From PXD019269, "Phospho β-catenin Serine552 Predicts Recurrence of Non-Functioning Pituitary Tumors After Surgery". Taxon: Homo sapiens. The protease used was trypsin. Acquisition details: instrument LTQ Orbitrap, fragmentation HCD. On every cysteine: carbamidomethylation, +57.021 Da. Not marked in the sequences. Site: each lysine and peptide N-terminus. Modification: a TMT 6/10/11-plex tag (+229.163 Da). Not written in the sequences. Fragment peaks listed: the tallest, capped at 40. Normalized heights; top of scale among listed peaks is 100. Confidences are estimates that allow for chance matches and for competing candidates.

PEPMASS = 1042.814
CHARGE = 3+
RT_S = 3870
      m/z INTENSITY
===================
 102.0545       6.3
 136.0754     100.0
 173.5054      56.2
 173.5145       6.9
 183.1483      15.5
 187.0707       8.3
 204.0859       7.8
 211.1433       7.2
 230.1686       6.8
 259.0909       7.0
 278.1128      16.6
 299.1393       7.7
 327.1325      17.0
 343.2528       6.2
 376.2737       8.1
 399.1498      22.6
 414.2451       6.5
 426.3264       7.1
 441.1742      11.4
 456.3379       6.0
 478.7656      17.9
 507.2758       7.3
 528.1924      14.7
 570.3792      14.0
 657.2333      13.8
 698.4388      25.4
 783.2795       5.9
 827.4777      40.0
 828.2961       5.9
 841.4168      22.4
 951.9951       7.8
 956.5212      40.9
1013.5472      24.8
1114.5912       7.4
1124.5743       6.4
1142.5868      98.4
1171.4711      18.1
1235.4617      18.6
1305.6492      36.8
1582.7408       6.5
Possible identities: {"LLNQEEGEYYNVPIPEGDEEGNM(ox)EL": "more likely than not", "LLNQEEGEYYNVPIP(ox)EGDEEGNMEL": "less likely"}
Protein match: Protein kinase C alpha type (PRKCA, P17252)
Protein positions: 277-301
Protein's organism: Homo sapiens
Peak annotations, taking the likeliest candidate: [(102.0545, "immonium E"), (136.0754, "immonium Y"), (183.1483, "internal PI-CO"), (187.0707, "internal EG"), (211.1433, "internal PI"), (230.1686, "tag ion"), (259.0909, "internal EE"), (278.1128, "internal YN"), (299.1393, "internal YY-CO"), (327.1325, "internal YY"), (343.2528, "b1"), (399.1498, "internal PEGD"), (441.1742, "internal YYN"), (456.3379, "b2"), (528.1924, "internal PEGDE"), (570.3792, "b3"), (657.2333, "internal PEGDEE"), (698.4388, "b4"), (827.4777, "b5"), (956.5212, "b6"), (1013.5472, "b7"), (1114.5912, "a8"), (1124.5743, "b8-H2O"), (1142.5868, "b8"), (1171.4711, "y11-CH4SO"), (1235.4617, "y11"), (1305.6492, "b9"), (1582.7408, "b11")]